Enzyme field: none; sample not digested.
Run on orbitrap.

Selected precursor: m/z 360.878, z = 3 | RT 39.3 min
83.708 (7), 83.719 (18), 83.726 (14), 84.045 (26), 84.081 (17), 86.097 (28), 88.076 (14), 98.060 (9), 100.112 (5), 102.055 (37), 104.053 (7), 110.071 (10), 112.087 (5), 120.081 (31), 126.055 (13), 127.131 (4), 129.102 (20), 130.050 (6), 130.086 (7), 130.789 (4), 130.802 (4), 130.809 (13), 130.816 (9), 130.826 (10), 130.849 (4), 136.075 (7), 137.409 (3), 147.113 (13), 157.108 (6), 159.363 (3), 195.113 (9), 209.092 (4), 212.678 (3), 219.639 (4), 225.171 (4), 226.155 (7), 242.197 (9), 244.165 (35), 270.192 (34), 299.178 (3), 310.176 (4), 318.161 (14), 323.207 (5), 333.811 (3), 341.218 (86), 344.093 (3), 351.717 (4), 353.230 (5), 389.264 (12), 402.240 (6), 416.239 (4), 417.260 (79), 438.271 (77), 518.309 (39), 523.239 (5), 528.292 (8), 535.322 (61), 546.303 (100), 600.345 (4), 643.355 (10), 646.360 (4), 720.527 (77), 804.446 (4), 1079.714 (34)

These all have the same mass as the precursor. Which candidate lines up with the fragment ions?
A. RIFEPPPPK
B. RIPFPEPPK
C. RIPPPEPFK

A. For the b and y ions, the match counts are 10 for A, 4 for B and 2 for C.

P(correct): 99%
Explained peaks: immonium E-H2O (84.045), immonium K-NH3 (84.081), immonium L/I (86.097), immonium E (102.055), immonium R-NH3 (112.087), immonium F (120.081), y1-H2O+ (129.102), y1-NH3+ (130.086), y1+ (147.113), PP internal (195.113), y4++ (219.639), y2-H2O+ (226.155), a2+ (242.197), y2+ (244.165), b2+ (270.192), y3-H2O+ (323.207), y3+ (341.218), a3+ (389.264), b3+ (417.260), y4+ (438.271), a4+ (518.309), b4-H2O+ (528.292), y5+ (535.322), b4+ (546.303), b5+ (643.355), y6-H2O+ (646.360)